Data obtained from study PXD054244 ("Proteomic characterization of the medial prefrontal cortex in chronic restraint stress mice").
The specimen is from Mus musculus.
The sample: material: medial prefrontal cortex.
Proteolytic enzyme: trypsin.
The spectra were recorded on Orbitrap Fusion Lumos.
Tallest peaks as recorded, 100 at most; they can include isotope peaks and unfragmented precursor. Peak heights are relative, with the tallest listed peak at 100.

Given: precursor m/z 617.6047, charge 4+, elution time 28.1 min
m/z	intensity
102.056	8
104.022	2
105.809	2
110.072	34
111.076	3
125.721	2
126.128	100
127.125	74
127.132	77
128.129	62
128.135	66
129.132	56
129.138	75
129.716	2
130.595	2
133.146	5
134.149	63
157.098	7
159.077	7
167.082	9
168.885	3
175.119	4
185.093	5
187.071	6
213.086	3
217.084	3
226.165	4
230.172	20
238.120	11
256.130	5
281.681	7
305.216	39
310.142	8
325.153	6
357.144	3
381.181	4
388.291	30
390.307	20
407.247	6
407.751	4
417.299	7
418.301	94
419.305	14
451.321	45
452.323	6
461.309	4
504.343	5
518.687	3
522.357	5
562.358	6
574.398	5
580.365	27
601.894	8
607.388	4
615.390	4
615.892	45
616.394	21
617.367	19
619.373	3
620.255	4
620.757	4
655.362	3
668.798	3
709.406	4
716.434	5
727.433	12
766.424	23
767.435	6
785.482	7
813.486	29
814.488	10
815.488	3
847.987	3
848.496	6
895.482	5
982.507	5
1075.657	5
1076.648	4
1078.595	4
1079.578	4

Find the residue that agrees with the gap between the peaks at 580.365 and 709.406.
For a gap of 129.041, the match is glutamate (E), with residue mass 129.043.

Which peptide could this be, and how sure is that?
1) (tmtpro)-LPPDAK(tmtpro)PSASEGEEK(tmtpro) 99%

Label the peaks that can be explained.
- 451.321: y1 +K(tmtpro)
- 226.165: y1^2
- 580.365: y2 +E
- 709.406: y3 +E
- 766.424: y4 +G
- 895.482: y5 +E
- 982.507: y6 +S
- 418.301: b1 +(tmtpro)-L
- 727.433: b4 +PPD
- 615.892: b6^2 +AK(tmtpro)
- 562.358: y2-18
- 281.681: y2-18^2
- 607.388: b6-17^2
- 390.307: a1
- 157.098: internal-PS-28
- 159.077: internal-SA
- 167.082: internal-PS-18
- 185.093: internal-PS
- 187.071: internal-DA
- 213.086: internal-PD
- 217.084: internal-SE
- 238.120: internal-PSA-18
- 256.130: internal-PSA
- 310.142: internal-PPD
- 381.181: internal-PPDA
- 619.373: internal-DAK(tmtpro)
- 716.434: internal-PDAK(tmtpro)
- 813.486: internal-PPDAK(tmtpro)
- 102.056: imm. E
- 305.216: intact tag
- 126.128: reporter
- 127.125: reporter
- 127.132: reporter
- 128.129: reporter
- 128.135: reporter
- 129.132: reporter
- 129.138: reporter
- 133.146: reporter
- 134.149: reporter
- 419.305: b1 M+1
- 452.323: y1 M+1
- 616.394: b6^2 M+1
- 814.488: internal-PPDAK(tmtpro) M+1
- 815.488: internal-PPDAK(tmtpro) M+2

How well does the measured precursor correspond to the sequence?
With a calculated m/z of 617.6020, the error comes to +4.4 ppm.